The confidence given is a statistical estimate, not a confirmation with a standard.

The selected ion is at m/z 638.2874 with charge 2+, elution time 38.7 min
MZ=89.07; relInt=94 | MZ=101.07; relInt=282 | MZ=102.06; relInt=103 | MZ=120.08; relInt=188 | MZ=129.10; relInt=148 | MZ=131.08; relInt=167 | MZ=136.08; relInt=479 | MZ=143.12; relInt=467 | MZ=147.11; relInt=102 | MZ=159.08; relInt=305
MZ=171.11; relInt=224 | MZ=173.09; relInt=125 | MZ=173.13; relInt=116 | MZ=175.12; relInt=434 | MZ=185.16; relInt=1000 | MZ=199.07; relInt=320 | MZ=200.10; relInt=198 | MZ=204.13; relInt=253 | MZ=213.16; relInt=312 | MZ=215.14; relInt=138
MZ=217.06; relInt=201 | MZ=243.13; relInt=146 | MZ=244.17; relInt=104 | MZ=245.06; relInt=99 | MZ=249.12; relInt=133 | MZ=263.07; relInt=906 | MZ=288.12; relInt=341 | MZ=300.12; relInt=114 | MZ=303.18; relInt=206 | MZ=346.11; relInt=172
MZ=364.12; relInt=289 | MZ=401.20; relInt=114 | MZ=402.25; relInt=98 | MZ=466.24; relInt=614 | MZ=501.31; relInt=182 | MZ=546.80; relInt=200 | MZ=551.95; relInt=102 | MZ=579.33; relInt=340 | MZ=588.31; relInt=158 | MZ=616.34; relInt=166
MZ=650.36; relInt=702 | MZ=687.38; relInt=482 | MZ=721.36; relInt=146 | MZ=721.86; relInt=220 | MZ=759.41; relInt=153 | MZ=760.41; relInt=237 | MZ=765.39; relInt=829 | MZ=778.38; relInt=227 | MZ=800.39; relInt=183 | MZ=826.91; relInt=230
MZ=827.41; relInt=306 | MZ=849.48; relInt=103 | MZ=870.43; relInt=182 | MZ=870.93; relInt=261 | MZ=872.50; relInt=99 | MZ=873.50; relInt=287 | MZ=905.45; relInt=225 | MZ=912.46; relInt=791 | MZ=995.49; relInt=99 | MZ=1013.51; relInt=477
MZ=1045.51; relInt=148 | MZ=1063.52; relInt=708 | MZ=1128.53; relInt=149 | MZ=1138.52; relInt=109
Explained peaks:
101.07  immonium Q
120.08  immonium F
136.08  immonium Y
175.12  y1
199.07  b2-CH4SO
245.06  b2-H2O
263.07  b2
300.12  b3-CH4SO
303.18  y2
346.11  b3-H2O
364.12  b3
466.24  y3
579.33  y4
650.36  y5
765.39  y6
912.46  y7
995.49  y8-H2O
1013.51  y8
1128.53  y9
Putative peptide: M[Oxidation]DTFDAIYQR (99%)
Calculated mass: 1274.5601 Da; Share of listed intensity explained: 43%; Bonds covered: 9 of 9; From protein: Protein DrgA (drgA, Q55233); Measured neutral mass: 1274.560 Da; Order taken from the database: none

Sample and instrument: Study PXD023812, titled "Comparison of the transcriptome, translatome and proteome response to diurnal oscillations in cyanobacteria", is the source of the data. The sample material stems from Synechocystis sp. PCC 6803 substr. GT-I. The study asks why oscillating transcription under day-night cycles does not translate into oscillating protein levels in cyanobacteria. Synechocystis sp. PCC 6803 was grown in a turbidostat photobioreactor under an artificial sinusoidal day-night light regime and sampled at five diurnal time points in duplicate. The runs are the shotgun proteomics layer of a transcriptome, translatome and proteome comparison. Conditions of this sample: strain: PCC 6803 substrain GT-I; material: cells; medium: BG-11; setting: turbidostat photobioreactor, artificial day-night light regime, 7% CO2. Cleaved with trypsin. Peptides were fragmented with HCD and the spectra were recorded on Q Exactive HF.